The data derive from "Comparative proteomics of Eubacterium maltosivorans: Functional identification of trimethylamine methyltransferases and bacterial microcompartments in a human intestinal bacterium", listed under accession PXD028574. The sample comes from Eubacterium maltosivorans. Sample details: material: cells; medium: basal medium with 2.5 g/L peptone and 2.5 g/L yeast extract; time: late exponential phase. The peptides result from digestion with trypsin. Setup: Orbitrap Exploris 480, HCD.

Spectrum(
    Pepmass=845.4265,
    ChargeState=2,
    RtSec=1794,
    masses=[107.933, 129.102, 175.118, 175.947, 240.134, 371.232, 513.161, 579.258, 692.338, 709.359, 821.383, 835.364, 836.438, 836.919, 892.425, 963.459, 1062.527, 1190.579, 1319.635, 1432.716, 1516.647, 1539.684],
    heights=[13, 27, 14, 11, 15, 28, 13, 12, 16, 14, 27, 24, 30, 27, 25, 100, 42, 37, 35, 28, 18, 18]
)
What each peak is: 175.118 y_1, 240.134 b_2-H2O, 371.232 b_3, 579.258 y_5, 692.338 y_6, 821.383 y_7, 836.438 precursor-H2O 2+, 836.919 precursor-NH3 2+, 892.425 y_8, 963.459 y_9, 1062.527 y_10, 1190.579 y_11, 1319.635 y_12, 1432.716 y_13
Top candidate: EKLEQVAAEISGMER 99%
Error: -1.1 ppm
Share of listed intensity explained: 76%
Cleavages seen: 10 of 14
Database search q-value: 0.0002
From protein: 3-oxoacyl-ACP reductase (CPZ25_012155, A0A4P9C8Y0)
Position in protein: 41-55
Taxon: Eubacterium maltosivorans
Neutral mass: 1688.838 Da